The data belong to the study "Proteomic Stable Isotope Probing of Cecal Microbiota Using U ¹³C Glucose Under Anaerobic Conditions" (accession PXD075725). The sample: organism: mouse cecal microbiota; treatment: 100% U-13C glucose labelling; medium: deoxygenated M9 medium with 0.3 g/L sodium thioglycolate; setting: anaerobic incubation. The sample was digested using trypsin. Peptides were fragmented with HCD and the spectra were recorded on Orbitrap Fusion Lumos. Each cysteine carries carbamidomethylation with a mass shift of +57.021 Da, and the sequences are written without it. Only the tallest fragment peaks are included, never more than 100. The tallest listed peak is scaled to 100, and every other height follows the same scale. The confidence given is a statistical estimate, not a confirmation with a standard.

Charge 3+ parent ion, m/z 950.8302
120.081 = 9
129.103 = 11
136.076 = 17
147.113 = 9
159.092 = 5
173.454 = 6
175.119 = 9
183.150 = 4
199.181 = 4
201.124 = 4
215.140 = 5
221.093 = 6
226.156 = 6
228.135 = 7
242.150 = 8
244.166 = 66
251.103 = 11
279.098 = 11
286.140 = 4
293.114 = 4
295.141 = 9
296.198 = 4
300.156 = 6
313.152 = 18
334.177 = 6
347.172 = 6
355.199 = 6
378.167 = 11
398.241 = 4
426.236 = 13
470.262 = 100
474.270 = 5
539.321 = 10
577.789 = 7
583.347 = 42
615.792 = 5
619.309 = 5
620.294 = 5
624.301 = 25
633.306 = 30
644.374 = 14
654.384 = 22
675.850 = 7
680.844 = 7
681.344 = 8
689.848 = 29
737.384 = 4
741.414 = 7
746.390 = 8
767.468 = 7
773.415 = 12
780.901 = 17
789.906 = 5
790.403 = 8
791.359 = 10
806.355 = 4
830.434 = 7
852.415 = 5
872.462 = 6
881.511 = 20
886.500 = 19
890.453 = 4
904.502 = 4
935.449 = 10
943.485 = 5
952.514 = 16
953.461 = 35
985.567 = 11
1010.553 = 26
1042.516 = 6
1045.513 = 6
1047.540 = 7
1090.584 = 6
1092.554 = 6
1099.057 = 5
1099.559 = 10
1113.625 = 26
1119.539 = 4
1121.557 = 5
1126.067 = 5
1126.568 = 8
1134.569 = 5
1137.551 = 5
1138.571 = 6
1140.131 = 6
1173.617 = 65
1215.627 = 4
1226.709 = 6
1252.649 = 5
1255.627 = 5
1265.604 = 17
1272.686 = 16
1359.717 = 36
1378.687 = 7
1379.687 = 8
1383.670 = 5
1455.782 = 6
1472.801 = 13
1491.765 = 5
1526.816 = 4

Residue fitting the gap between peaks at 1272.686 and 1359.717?
The match is serine (S): gap 87.031, residue mass 87.032.

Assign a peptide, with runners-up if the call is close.
YGLSSKDTTPSQILSVYENLALPEPK
Conf.: 99%

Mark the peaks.
y1-H2O	129.103
imm(Y)	136.076
y1	147.113
internal LS	201.124
b2	221.093
y2-H2O	226.156
internal NL	228.135
internal QI	242.150
y2	244.166
internal TPS	286.140
internal YE	293.114
internal PSQ-H2O	295.141
internal TTP	300.156
internal PSQ	313.152
b3	334.177
y3-H2O	355.199
internal PSQI	426.236
y4	470.262
internal PSQIL	539.321
y5	583.347
b6-NH3	619.309
b12-H2O++	624.301
b12++	633.306
y6	654.384
b13-H2O++	680.844
b13-H2O++ M+1	681.344
b13++	689.848
b14-H2O++	737.384
b14++	746.390
y7	767.468
b15-H2O++	780.901
b15++	789.906
b15++ M+1	790.403
b16-H2O++	830.434
b8	852.415
y8	881.511
b9-H2O	935.449
b9	953.461
y9	1010.553
b19++	1042.516
b20++	1099.057
y20-NH3++	1099.559
b11-H2O	1119.539
b21-NH3++	1126.067
b21-NH3++ M+1	1126.568
b21++	1134.569
b11	1137.551
y10	1173.617
b12	1265.604
y11	1272.686
y12	1359.717
b13	1378.687
b13 M+1	1379.687
y13-NH3	1455.782
y13	1472.801
b14	1491.765

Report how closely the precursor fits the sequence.
Referenced to the computed m/z of 950.8306, the error is -0.4 ppm.